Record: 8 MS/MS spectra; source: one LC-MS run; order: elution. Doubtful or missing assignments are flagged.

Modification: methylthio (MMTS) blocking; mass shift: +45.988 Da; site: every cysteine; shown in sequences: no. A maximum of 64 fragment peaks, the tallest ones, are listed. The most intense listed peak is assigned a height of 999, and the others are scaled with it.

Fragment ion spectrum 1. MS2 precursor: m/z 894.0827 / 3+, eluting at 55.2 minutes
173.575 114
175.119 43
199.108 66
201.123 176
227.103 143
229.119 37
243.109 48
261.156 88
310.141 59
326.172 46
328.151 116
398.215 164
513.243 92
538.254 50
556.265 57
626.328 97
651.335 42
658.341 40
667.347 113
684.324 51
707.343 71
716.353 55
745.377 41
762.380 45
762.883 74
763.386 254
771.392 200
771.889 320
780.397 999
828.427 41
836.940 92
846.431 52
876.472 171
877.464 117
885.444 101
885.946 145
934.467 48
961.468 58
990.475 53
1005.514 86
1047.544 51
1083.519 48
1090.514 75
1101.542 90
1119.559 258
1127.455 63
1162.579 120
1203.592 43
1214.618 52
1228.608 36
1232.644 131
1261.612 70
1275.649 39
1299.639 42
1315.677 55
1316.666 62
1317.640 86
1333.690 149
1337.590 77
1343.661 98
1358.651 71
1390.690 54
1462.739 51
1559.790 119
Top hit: WSSTRPEVASIEPLGSSEQQCSQK
Conf.: weak
Interpreted peaks: {"1083.519": "b10-H2O+", "1101.542": "b10+", "1127.455": "y10+", "1214.618": "b11+", "1315.677": "a12+", "1337.590": "y12+", "1343.661": "b12+"}
Probable co-eluting peptide: DLPETLNELHLDHNK/2 at m/z 894.45, with b2+ 229.119, y2+ 261.156, b3+ 326.172, y3+ 398.215, y4+ 513.243, b5+ 556.265, y5+ 626.328, y6+ 763.386, y7+ 876.472, y8+ 1005.514, y9+ 1119.559, b10+ 1162.579, y10+ 1232.644, y11+ 1333.690, b12+ 1390.690, y12+ 1462.739, y13+ 1559.790

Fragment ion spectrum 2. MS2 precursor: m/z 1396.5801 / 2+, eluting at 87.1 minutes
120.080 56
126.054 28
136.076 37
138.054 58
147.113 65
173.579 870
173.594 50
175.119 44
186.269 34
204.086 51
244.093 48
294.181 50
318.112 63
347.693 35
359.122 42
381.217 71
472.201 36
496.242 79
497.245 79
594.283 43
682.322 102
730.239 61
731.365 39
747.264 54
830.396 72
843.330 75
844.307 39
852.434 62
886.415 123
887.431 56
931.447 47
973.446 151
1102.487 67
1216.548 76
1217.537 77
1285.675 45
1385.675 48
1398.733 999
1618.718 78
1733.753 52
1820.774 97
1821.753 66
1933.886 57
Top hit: ADMANEDLLSDGTNENESGFWDSFK
Conf.: strong
Chemical formula: C118H170N30O47S
Precursor mass error: -3.5 ppm
Bond coverage: 11 of 24
Organism: Mus musculus
Interpreted peaks: {"120.080": "immonium F", "147.113": "y1+", "294.181": "y2+", "318.112": "b3+", "359.122": "int. NED", "381.217": "y3+", "496.242": "y4+", "682.322": "y5+", "730.239": "b7-NH3+", "747.264": "b7+", "843.330": "b8-NH3+", "886.415": "y7+", "973.446": "b9+", "1102.487": "y9+", "1216.548": "y10+"}

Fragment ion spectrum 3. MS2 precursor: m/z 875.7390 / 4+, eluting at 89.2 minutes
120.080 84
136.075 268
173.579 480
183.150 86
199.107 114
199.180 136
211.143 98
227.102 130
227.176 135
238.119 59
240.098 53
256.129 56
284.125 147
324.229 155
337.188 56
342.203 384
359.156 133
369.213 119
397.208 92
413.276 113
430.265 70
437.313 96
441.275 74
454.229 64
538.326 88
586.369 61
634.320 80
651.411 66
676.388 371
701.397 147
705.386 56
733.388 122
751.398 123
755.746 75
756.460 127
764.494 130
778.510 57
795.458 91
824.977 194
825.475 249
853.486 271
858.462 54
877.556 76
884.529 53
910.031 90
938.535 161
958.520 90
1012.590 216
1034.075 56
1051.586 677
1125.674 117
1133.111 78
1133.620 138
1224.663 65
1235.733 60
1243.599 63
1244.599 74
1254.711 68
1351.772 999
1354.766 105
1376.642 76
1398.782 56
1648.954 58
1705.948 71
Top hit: LLDVPILLTEQYPEGLGPTVPELGAQGIRPVSK
Conf.: very strong
Chemical formula: C160H263N39O48
Precursor mass error: -2.0 ppm
Bond coverage: 20 of 32
Organism: Mus musculus
Interpreted peaks: {"136.075": "immonium Y", "183.150": "int. PI-CO", "199.107": "int. PT", "199.180": "a2+", "211.143": "int. PI", "227.102": "int. PE", "227.176": "b2+", "238.119": "int. GPT-H2O", "256.129": "int. GPT", "284.125": "int. PEG", "324.229": "int. PIL", "342.203": "b3+", "359.156": "int. TEQ", "369.213": "int. LGPT", "397.208": "int. PEGL", "413.276": "a4+", "430.265": "y4+", "437.313": "int. PILL", "441.275": "b4+", "454.229": "int. PEGLG", "538.326": "b5+", "586.369": "y5+", "651.411": "b6+", "676.388": "y13++", "701.397": "y21+++", "755.746": "y22+++", "756.460": "y7+", "764.494": "b7+", "824.977": "y16++", "825.475": "y16++ isotope", "853.486": "y17++", "884.529": "y8+", "910.031": "y18++", "938.535": "y19++", "1012.590": "y10+", "1051.586": "y21++", "1125.674": "y11+", "1133.111": "y22++", "1133.620": "y22++ isotope", "1235.733": "b11+", "1254.711": "y12+", "1351.772": "y13+", "1398.782": "b12+", "1648.954": "y16+", "1705.948": "y17+"}

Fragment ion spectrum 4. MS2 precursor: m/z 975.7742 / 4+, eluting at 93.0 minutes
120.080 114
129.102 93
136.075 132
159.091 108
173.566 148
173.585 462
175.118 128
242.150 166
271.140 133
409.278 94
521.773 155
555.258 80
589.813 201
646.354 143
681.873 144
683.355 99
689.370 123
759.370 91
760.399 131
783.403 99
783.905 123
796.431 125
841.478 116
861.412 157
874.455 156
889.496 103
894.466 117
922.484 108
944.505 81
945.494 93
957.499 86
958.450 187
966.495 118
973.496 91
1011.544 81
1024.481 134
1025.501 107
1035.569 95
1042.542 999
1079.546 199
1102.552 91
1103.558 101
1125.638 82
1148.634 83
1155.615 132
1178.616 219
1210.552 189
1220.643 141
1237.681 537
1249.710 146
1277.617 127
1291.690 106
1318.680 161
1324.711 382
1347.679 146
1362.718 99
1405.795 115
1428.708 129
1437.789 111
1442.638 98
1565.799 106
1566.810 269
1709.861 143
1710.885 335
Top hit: LPAVGGNEGVGQVIAVGSSVSALKPGDWVIPANAGLGTWR
Conf.: strong
Chemical formula: C175H279N49O52
Precursor mass error: -0.4 ppm
Bond coverage: 14 of 39
Organism: Mus musculus
Interpreted peaks: {"159.091": "immonium W", "175.118": "y1+", "242.150": "int. AGL", "521.773": "y10++", "689.370": "y6+", "760.399": "y7+", "874.455": "y8+", "894.466": "b10+", "945.494": "y9+", "1011.544": "y19++", "1025.501": "y10-NH3+", "1042.542": "y10+", "1079.546": "b12+", "1155.615": "y11+", "1178.616": "b13+", "1237.681": "y12-NH3+", "1291.690": "b14+", "1362.718": "b15+", "1709.861": "y16+", "1710.885": "b37-H2O++"}

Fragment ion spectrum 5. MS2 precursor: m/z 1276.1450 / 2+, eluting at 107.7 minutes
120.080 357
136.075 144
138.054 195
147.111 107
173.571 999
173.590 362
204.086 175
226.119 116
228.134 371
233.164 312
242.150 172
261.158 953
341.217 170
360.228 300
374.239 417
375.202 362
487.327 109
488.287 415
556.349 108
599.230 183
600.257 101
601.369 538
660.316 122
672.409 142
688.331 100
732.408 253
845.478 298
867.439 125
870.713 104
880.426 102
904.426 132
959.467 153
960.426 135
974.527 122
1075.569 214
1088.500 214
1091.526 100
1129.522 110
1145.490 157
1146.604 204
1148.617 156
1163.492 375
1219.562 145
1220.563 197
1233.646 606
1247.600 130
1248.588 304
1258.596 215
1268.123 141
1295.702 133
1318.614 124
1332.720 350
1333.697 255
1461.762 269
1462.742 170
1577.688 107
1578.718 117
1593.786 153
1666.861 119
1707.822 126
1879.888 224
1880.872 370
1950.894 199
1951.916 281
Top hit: LFVQLAGDDMEVSATELMNILNK
Conf.: very strong
Chemical formula: C111H183N27O37S2
Precursor mass error: +1.8 ppm
Bond coverage: 19 of 22
Organism: Mus musculus
Interpreted peaks: {"120.080": "immonium F", "147.111": "y1+", "228.134": "int. VQ", "233.164": "a2+", "242.150": "int. QL", "261.158": "b2+", "341.217": "int. VQL", "360.228": "b3+", "374.239": "y3+", "375.202": "int. FVQ", "487.327": "y4+", "488.287": "b4+", "601.369": "b5+", "672.409": "b6+", "732.408": "y6+", "845.478": "y7+", "959.467": "b9+", "974.527": "y8+", "1075.569": "y9+", "1146.604": "y10+", "1219.562": "b11+", "1220.563": "b11+ isotope", "1233.646": "y11+", "1318.614": "b12+", "1332.720": "y12+", "1461.762": "y13+", "1707.822": "y15+", "1879.888": "y17+", "1950.894": "b18+"}

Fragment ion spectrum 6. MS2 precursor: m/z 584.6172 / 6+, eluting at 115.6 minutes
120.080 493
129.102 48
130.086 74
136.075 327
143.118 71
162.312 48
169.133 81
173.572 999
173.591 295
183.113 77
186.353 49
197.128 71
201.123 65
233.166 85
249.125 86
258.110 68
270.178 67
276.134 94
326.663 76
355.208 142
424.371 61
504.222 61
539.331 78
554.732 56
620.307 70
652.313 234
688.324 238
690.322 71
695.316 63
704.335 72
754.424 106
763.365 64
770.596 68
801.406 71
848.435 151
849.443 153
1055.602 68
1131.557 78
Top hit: FQSSAVMALQEASEAYLVGLFEDTNLCAIHAK
Conf.: weak
Interpreted peaks: {"120.080": "immonium F", "129.102": "y1-H2O+", "130.086": "y1-NH3+", "136.075": "immonium Y", "201.123": "y2-NH3+", "270.178": "int. LVG", "276.134": "b2+", "355.208": "y3+", "539.331": "y5+", "620.307": "b6+", "688.324": "y6+", "695.316": "y12-H2O++", "704.335": "y12++", "801.406": "y7+"}

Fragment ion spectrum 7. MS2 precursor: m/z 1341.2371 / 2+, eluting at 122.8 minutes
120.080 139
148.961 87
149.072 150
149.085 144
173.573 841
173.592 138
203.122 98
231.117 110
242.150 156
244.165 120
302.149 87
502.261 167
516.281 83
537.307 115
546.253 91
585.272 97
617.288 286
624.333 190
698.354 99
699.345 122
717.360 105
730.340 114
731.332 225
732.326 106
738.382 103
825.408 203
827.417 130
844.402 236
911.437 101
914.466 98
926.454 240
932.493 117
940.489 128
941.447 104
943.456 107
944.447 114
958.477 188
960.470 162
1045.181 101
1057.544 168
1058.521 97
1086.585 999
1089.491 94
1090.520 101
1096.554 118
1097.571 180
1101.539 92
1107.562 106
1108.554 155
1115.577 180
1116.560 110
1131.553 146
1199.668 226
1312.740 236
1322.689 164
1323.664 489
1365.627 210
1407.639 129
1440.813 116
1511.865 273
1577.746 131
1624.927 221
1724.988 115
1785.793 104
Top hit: VLQGVNSEMVLAQLLPMVEQLLEK
Conf.: strong
Chemical formula: C119H205N29O36S2
Precursor mass error: +2.0 ppm
Bond coverage: 8 of 23
Organism: Mus musculus
Interpreted peaks: {"585.272": "int. PMVEQ", "698.354": "int. PMVEQL", "827.417": "b8+", "941.447": "b9-NH3+", "958.477": "b9+", "1057.544": "b10+", "1086.585": "y9+", "1199.668": "y10+", "1312.740": "y11+", "1440.813": "y12+", "1511.865": "y13+", "1624.927": "y14+"}

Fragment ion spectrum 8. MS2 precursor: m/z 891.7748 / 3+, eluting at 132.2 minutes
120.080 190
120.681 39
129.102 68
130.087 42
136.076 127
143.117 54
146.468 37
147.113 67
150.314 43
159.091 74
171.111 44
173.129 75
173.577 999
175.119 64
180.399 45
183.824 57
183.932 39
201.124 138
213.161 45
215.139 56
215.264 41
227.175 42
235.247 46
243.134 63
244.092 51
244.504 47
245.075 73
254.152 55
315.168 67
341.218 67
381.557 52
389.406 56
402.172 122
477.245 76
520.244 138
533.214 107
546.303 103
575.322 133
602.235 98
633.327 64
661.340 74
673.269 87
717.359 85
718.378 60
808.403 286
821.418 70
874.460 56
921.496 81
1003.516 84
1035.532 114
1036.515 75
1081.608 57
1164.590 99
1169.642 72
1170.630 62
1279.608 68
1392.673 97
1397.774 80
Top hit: SDLGFITFDITADLENIFDWNVK
Conf.: strong
Chemical formula: C124H181N27O39
Precursor mass error: +0.6 ppm
Bond coverage: 10 of 22
Organism: Mus musculus
Interpreted peaks: {"120.080": "immonium F", "129.102": "y1-H2O+", "130.087": "y1-NH3+", "147.113": "y1+", "159.091": "immonium W", "520.244": "b5+", "546.303": "y4+", "633.327": "b6+", "661.340": "y5+", "808.403": "y6+", "921.496": "y7+", "1035.532": "y8+", "1164.590": "y9+", "1392.673": "y11+"}

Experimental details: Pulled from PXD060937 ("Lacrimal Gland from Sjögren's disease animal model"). The material is from Mus musculus. Sample details: material: lacrimal gland; strain: NOR/LtJ (NOD-derived); health: Sjögren's disease model (dry eye); time: 38 weeks of age; extract: urea lysate, S-Trap tryptic digest. Protein cleavage by trypsin. Instrument: Orbitrap Fusion ETD, HCD.